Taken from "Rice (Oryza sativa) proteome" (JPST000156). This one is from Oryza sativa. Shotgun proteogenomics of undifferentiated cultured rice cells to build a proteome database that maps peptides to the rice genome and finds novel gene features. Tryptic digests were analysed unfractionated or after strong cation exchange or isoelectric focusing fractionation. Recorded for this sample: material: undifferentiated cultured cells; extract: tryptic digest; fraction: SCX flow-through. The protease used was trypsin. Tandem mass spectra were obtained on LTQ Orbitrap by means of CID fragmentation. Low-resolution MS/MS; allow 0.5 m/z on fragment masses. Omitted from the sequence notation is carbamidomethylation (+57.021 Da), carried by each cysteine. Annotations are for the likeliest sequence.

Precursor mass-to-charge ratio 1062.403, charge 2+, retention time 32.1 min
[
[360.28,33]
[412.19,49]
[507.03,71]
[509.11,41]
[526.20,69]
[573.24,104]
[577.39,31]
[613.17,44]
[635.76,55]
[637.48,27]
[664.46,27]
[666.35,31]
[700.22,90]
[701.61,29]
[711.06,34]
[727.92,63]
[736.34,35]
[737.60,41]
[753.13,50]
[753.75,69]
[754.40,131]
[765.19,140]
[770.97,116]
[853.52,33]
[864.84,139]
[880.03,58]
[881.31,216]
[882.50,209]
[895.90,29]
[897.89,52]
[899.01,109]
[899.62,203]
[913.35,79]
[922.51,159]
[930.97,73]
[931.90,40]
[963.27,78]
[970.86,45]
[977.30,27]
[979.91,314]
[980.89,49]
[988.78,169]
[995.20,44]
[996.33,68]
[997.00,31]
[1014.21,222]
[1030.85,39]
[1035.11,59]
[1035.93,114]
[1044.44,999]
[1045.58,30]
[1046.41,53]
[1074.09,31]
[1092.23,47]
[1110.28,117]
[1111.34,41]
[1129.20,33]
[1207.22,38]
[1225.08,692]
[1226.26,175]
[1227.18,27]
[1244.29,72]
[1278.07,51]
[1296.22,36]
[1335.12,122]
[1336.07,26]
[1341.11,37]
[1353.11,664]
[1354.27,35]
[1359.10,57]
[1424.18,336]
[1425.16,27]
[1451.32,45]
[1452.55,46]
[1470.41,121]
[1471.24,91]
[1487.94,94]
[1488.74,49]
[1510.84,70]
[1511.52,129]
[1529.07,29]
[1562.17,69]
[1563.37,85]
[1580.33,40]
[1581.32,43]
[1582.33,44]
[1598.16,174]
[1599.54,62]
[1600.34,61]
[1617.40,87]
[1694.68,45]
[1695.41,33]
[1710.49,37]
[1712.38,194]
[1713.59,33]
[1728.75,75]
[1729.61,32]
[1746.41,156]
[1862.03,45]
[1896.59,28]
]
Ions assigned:
- 507.03: y4+
- 635.76: y5+
- 765.19: y6+
- 880.03: y7+
- 995.20: y8+
- 1110.28: y9+
- 1225.08: y10+
- 1296.22: y11+
- 1353.11: y12+
- 1424.18: y13+
- 1511.52: y14+
- 1598.16: y15+
- 1712.38: y16+
- 412.19: b4+
- 526.20: b5+
- 613.17: b6+
- 700.22: b7+
- 770.97: b8+
- 899.01: b10+
- 1014.21: b11+
- 1129.20: b12+
- 1244.29: b13+
- 1617.40: b16+
- 1746.41: b17+
- 1207.22: y10-H2O+
- 1278.07: y11-H2O+
- 1335.12: y12-H2O+
- 1580.33: y15-H2O+
- 509.11: b5-NH3+
- 753.13: b8-H2O+
- 881.31: b10-H2O+
- 996.33: b11-H2O+
- 1470.41: b15-H2O+
- 1336.07: y12-H2O+ iso1
- 1354.27: y12+ iso1
- 1425.16: y13+ iso1
- 1471.24: b15-H2O+ iso1
Rank 1: LNALNSSAGADDDDEEEDDE
Reliability: 99%
PTMs: none
Theoretical neutral mass: 2122.7934 Da
Neutral mass: 2122.791 Da
Order not fixed by the main ion series: L1-L4, D18-E20